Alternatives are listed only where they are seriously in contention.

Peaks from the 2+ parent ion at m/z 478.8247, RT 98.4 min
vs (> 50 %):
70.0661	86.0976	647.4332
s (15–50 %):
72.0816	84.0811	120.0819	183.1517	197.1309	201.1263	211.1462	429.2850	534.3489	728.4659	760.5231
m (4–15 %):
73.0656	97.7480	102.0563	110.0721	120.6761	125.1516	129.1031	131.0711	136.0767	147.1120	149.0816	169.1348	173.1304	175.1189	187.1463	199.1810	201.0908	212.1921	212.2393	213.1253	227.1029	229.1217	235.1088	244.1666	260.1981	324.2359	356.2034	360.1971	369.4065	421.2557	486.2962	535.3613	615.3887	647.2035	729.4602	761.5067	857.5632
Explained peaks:
m/z 175.1189: y1+
m/z 421.2557: y3+
m/z 534.3489: y4+
m/z 647.4332: y5+
m/z 760.5231: y6+
m/z 857.5632: y7+
m/z 429.2850: y7++
m/z 197.1309: b2+
m/z 169.1348: a2+
m/z 183.1517: internal-PI-CO
m/z 211.1462: internal-PI
m/z 70.0661: Imm-P
m/z 72.0816: Imm-V
m/z 86.0976: Imm-L/I
m/z 120.0819: Imm-F
Hits:
#1 VPIIIVFR	0.99
Modified residues: none; Calculated mass: 955.6219 Da; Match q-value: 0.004; Source protein: DNA-directed RNA polymerase II subunit RPB2 (POLR2B, P30876); Species: Homo sapiens; Observed mass: 955.635 Da; Specificity: one end was not made by the enzyme; Order taken from the database: V6-F7

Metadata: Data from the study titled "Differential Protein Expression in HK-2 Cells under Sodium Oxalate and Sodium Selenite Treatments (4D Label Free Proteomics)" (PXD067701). Taxonomy: Homo sapiens. The sample: strain: HK-2; material: cells; treatment: sodium oxalate. Proteins were subjected to digestion with trypsin. Measured on Q Exactive (HCD).